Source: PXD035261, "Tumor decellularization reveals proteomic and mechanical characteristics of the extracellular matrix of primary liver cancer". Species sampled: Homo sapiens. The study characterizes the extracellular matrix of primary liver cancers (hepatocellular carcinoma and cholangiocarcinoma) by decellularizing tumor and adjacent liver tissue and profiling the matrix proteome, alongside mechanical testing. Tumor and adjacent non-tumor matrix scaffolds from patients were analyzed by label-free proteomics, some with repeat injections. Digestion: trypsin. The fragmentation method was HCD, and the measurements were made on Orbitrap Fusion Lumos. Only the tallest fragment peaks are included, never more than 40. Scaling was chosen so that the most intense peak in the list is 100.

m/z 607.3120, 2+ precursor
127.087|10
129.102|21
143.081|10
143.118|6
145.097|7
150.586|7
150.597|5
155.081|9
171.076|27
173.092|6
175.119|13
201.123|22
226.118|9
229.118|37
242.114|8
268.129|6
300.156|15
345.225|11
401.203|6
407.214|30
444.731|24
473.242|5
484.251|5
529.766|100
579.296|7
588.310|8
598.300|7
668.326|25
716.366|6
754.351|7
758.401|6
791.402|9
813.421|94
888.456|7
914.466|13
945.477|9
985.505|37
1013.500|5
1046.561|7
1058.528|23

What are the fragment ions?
{"y1": 175.119, "y3": 345.225, "y5": 588.310, "y6": 716.366, "y7": 813.421, "y7 2+": 407.214, "y8": 914.466, "y9": 985.505, "b2": 229.118, "b3": 300.156, "b4": 401.203, "y9-H2O 2+": 484.251, "a2": 201.123, "internal AT-CO": 145.097, "internal AT-H2O": 155.081, "internal AT": 173.092, "internal PQ": 226.118}

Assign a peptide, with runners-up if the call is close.
VEATPQQDIGR (prob. 0.99)

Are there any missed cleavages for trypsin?
No.

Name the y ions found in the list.
y1, y3, y5, y6, y7, y8 and y9.